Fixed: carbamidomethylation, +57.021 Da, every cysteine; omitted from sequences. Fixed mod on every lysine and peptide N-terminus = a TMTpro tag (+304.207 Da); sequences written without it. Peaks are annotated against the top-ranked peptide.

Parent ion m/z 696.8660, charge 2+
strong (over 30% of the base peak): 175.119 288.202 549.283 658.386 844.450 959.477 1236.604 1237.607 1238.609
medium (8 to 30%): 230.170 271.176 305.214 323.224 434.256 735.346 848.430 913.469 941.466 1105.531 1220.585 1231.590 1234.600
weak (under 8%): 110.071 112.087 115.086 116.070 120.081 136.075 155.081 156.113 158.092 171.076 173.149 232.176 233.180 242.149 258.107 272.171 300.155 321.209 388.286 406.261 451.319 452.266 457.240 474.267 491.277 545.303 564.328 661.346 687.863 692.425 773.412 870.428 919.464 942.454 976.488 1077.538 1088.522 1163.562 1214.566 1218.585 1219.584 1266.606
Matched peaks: 175.119 -> y1 +R, 288.202 -> y2 +L, 474.267 -> y4 +GE, 545.303 -> y5 +A, 658.386 -> y6 +L, 773.412 -> y7 +D, 844.450 -> y8 +A, 959.477 -> y9 +N(deam), 434.256 -> b1 +E, 549.283 -> b2 +N(deam), 735.346 -> b4 +AD, 848.430 -> b5 +L, 919.464 -> b6 +A, 976.488 -> b7 +G, 1105.531 -> b8 +E, 158.092 -> y1-17, 271.176 -> y2-17, 457.240 -> y4-17, 941.466 -> y9-18, 942.454 -> y9-17, 406.261 -> a1, 1077.538 -> a8, 687.863 -> prec-18(2+), 242.149 -> int(LAG), 258.107 -> int(AGE), 300.155 -> int(ADL), 112.087 -> imm. R-17, 305.214 -> intact tag
Putative IDs:
#1 EN(deam)ADLAGELR - 0.99
Modified residues: deamidation on N2 | Elemental formula: C52[13C]7H98N14[15N]2O22 | Error: -3.1 ppm | Share of listed intensity explained: 58% | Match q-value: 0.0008 | Taxon: Homo sapiens | Observed mass: 1391.717 Da | Residues whose order the peaks leave open: none

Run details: The biological material was derived from Homo sapiens. The protease here was trypsin. The instrument in this experiment was Orbitrap Exploris 480; ions were fragmented by HCD.